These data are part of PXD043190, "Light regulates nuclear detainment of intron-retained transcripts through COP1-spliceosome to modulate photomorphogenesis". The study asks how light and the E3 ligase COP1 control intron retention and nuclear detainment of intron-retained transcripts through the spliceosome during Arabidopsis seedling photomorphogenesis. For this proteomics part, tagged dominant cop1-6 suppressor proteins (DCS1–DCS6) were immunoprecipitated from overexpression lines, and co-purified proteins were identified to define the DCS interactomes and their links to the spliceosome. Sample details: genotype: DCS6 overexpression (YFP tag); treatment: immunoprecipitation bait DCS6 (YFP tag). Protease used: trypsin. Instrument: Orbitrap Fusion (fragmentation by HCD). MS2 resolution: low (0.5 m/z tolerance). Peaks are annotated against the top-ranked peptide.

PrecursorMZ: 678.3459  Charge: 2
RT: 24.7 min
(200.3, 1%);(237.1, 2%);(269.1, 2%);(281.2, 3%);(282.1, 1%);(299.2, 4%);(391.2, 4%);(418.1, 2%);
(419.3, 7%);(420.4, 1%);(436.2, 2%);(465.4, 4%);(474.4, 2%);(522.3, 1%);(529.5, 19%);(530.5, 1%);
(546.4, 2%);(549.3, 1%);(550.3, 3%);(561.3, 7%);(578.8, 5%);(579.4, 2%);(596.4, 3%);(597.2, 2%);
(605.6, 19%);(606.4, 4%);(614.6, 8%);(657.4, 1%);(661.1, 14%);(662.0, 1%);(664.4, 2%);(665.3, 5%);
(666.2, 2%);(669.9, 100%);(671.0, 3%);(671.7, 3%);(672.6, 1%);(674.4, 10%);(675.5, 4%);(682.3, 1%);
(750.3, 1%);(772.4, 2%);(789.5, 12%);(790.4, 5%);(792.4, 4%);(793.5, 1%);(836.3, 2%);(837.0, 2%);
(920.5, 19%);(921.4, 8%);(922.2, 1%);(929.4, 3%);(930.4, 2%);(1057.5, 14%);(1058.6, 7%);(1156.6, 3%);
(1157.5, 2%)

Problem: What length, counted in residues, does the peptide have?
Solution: 12 amino acid residues.

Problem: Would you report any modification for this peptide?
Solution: No, nothing to report.

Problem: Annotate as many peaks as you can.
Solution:
* 474.4 = y(4)
* 561.3 = y(5)
* 674.4 = y(6)
* 789.5 = y(7)
* 920.5 = y(8)
* 1057.5 = y(9)
* 529.5 = y(9)(2+)
* 1156.6 = y(10)
* 578.8 = y(10)(2+)
* 614.6 = y(11)(2+)
* 299.2 = b(3)
* 436.2 = b(4)
* 682.3 = b(6)
* 281.2 = b(3)-18
* 418.1 = b(4)-18
* 419.3 = b(4)-17
* 549.3 = b(5)-18
* 550.3 = b(5)-17
* 664.4 = b(6)-18
* 665.3 = b(6)-17
* 605.6 = y(11)-18(2+) or b(11)(2+)
* 420.4 = b(4)-17 iso1
* 666.2 = b(6)-17 iso1
* 675.5 = y(6) iso1
* 790.4 = y(7) iso1
* 1058.6 = y(9) iso1
* 1157.5 = y(10) iso1

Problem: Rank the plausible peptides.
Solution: QAVHMDISGNRK
ID confidence: 99%

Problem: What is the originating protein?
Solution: Small ribosomal subunit protein eS7x (RPS7C, Q8LD03), residues 48 to 59; number of other genes with the same peptide: 1.

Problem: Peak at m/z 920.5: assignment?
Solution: The signal at m/z 920.5 corresponds to y(8), namely the last 8 residues (MDISGNRK), charge 1+.